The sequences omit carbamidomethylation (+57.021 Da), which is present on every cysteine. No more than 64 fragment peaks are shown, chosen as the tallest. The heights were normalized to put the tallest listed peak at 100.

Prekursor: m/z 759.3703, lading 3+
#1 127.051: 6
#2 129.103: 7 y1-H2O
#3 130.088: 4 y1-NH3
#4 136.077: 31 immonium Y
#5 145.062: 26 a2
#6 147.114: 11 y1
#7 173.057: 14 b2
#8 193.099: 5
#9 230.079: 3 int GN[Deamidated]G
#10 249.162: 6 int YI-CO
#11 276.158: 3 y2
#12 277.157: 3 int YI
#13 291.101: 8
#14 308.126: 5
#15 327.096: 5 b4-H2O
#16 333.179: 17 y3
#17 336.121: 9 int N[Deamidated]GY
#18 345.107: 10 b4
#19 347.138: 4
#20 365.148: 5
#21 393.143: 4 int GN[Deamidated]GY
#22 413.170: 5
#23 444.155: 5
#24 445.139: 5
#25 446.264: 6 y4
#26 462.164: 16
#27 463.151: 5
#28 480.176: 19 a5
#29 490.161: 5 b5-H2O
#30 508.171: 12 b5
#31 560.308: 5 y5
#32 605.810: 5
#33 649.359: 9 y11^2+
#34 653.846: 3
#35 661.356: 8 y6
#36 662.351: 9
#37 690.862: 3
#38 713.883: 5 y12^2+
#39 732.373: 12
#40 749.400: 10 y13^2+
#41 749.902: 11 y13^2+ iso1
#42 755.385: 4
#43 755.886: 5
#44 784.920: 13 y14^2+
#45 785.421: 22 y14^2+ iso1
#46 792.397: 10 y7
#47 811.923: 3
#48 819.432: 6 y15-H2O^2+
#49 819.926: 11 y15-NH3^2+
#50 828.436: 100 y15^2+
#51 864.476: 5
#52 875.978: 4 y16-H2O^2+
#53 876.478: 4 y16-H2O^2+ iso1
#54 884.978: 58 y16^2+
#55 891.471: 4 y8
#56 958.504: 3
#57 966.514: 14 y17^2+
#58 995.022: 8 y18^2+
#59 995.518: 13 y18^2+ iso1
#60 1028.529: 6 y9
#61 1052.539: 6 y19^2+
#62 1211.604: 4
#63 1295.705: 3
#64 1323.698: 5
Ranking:
1. DGN[Deamidated]GYISAAELRHVMTNLGEK | 95%
PTMs: deamidation on N3
Formula: C96H154N28O34S
Calculated mass: 2275.0903 Da

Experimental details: The proteins underwent trypsin digestion. Spectra were acquired by HCD fragmentation; the instrument was Orbitrap Exploris 480.